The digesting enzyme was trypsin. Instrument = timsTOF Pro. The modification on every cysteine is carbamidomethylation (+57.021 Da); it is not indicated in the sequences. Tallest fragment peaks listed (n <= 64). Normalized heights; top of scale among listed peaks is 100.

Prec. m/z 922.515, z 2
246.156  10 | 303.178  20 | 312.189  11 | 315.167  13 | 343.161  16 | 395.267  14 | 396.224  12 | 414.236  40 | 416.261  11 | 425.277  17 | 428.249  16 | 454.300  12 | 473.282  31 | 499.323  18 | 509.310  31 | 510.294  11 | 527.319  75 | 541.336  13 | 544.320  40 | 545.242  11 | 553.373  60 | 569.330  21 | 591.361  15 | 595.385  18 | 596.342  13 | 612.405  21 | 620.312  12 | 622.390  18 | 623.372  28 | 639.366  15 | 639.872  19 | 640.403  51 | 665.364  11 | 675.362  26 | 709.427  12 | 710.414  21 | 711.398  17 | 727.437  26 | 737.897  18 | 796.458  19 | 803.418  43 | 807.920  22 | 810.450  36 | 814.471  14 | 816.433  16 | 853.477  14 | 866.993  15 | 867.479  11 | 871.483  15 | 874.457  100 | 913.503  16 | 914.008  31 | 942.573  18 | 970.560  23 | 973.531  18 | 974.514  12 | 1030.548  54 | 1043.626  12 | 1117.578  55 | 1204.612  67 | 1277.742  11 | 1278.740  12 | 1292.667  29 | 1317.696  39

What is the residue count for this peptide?
It contains 19 residues.

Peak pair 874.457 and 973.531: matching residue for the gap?
The peaks are 99.074 apart, matching valine (V) with residue mass 99.068.

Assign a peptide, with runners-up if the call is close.
VLNSLLSSGVAQMAGLGAR (99%)

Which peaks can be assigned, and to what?
  246.156 y2
  303.178 y3
  416.261 y4
  473.282 y5
  544.320 y6
  675.362 y7
  803.418 y8
  874.457 y9
  973.531 y10
  1030.548 y11
  1117.578 y12
  1204.612 y13
  1317.696 y14
  816.433 y17++
  414.236 b4
  527.319 b5
  640.403 b6
  727.437 b7
  814.471 b8
  871.483 b9
  970.560 b10
  807.920 y17-NH3++
  396.224 b4-H2O
  509.310 b5-H2O
  510.294 b5-NH3
  622.390 b6-H2O
  623.372 b6-NH3
  709.427 b7-H2O
  710.414 b7-NH3
  796.458 b8-H2O
  853.477 b9-H2O
  499.323 a5
  612.405 a6
  913.503 precursor-H2O++
  315.167 int. LNS
  428.249 int. LNSL
  914.008 precursor-H2O++ isotope

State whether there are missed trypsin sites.
No missed cleavages.

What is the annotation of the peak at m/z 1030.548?
The ion y11 gives the peak at m/z 1030.548; it corresponds to the last 11 residues (GVAQMAGLGAR), charge 1+.

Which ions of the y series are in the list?
y2, y3, y4, y5, y6, y7, y8, y9, y10, y11, y12, y13, y14 and y17.